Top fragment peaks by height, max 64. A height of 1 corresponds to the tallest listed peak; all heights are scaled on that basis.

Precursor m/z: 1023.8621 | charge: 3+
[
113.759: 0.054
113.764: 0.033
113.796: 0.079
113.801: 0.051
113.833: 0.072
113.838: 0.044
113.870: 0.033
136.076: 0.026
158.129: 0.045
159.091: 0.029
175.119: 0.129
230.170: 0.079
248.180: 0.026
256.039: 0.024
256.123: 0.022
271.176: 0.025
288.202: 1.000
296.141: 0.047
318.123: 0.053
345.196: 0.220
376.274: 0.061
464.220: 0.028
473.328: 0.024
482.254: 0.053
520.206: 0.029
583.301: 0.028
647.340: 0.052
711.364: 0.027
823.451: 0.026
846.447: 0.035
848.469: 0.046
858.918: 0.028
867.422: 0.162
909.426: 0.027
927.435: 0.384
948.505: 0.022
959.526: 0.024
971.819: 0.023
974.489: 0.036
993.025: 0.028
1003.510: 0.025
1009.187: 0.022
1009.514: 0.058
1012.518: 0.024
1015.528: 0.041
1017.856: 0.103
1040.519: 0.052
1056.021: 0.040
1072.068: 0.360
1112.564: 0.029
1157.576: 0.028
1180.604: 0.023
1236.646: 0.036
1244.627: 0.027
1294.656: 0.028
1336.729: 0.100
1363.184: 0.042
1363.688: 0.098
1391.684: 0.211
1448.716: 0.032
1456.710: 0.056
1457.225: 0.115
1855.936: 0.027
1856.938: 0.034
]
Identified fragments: 175.119 [y1]; 288.202 [y2]; 846.447 [y7]; 959.526 [y8]; 1336.729 [y11]; 1015.528 [y17++]; 1072.068 [y18++]; 1294.656 [y22++]; 1363.184 [y23++]; 345.196 [b1]; 482.254 [b2]; 583.301 [b3]; 711.364 [b4]; 927.435 [b6]; 464.220 [b6++]; 1040.519 [b7]; 647.340 [b9++]; 867.422 [b13++]; 974.489 [b15++]; 1056.021 [b16++]; 1112.564 [b17++]; 1391.684 [b22++]; 271.176 [y2-NH3]; 909.426 [b6-H2O]; 1012.518 [a7]; 1017.856 [p-H2O+++]; 136.076 [imm. Y]; 230.170 [whole tag]; 1363.688 [y23++ 13C]
Proposed peptide: [TMT6plex]-DHTQTDIPRPNNDTLYIGC[Carbamidomethyl]LLDLR
Reliability: 99%
Other possibilities: none
Modifications: a TMT 6/10/11-plex tag on the N-terminus and carbamidomethylation on C19
Elemental formula: C129[13C]4H214N37[15N]O43S
Bond coverage: 13 of 23

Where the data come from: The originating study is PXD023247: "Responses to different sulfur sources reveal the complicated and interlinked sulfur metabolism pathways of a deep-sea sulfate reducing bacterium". The specimen is from Oceanidesulfovibrio marinus. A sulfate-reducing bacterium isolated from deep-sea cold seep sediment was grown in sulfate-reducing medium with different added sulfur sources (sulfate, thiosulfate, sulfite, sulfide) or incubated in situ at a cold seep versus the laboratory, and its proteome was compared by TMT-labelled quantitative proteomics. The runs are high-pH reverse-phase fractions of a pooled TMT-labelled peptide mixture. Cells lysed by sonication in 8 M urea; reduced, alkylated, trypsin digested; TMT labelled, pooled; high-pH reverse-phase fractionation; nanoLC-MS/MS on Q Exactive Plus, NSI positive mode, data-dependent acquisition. The sample: run type: fraction series; strain: CS1; material: cells. Protein cleavage by trypsin. Data were collected with HCD fragmentation on Q Exactive Plus.